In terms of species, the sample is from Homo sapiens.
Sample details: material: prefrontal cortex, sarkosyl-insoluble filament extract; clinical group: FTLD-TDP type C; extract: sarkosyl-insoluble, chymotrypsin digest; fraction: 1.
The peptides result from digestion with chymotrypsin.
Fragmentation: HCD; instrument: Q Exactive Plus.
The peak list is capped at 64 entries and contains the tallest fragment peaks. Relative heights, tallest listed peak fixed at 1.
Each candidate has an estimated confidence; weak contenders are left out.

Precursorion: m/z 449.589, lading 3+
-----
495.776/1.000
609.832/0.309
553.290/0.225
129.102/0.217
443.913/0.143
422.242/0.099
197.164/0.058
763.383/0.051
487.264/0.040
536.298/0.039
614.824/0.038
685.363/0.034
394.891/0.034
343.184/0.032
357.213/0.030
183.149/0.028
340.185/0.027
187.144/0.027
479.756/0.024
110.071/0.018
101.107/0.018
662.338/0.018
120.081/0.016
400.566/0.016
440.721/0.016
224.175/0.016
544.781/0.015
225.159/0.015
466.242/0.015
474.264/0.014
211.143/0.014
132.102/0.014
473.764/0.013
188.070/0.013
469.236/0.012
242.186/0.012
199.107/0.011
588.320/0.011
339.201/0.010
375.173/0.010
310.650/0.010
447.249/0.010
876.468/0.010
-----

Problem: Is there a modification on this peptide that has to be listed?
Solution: No reportable modification.

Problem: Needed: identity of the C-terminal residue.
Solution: F, that is, phenylalanine.

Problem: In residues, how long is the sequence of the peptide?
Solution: Its length is 12 residues.

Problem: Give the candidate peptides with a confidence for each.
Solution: KLDPITGRSRGF
ID confidence: 99%
Alternative assignments: none close

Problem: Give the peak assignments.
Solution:
| m/z | ion |
|---|---|
| 466.242 | y4 |
| 340.185 | y6++ |
| 447.249 | y8++ |
| 495.776 | y9++ |
| 553.290 | y10++ |
| 609.832 | y11++ |
| 242.186 | b2 |
| 357.213 | b3 |
| 662.338 | y6-NH3 |
| 763.383 | y7-NH3 |
| 876.468 | y8-NH3 |
| 487.264 | y9-NH3++ |
| 544.781 | y10-NH3++ |
| 224.175 | b2-H2O |
| 225.159 | b2-NH3 |
| 339.201 | b3-H2O |
| 101.107 | a1 |
| 443.913 | prec-NH3+++ |
| 183.149 | internal-PI-CO |
| 211.143 | internal-PI |
| 120.081 | imm. F |